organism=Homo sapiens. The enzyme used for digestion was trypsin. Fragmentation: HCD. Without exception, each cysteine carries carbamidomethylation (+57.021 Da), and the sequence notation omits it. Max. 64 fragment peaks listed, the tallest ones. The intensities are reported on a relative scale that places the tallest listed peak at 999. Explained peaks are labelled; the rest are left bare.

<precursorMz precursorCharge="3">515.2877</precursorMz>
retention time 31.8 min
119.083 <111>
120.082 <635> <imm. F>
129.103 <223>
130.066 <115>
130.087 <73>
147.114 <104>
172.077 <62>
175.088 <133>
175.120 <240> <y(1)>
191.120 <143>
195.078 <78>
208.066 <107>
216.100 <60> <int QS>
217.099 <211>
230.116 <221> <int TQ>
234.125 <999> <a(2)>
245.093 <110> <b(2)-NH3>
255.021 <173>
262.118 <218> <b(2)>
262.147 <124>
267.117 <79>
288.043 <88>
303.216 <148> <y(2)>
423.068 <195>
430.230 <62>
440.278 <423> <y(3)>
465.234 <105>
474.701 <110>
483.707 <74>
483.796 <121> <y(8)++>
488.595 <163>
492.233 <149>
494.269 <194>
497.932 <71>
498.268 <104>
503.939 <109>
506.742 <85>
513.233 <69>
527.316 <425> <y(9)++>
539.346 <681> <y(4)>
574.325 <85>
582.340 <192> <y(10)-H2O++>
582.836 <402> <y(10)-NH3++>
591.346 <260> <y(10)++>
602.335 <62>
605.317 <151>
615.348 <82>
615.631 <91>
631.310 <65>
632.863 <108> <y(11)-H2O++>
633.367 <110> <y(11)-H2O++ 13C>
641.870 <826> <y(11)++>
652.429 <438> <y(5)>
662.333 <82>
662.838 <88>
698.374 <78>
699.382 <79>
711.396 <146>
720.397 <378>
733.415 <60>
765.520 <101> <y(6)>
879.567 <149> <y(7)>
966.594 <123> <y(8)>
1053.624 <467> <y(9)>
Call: NFTQSSNLIVHKR (confidence 99%)
Calculated monoisotopic mass: 1542.8267 Da
Mass error: +9.4 ppm
Intensity explained: 61%
From protein: Zinc finger protein 195 (ZNF195, O14628)
Protein's organism: Homo sapiens
Stretches of unproven order: N1-F2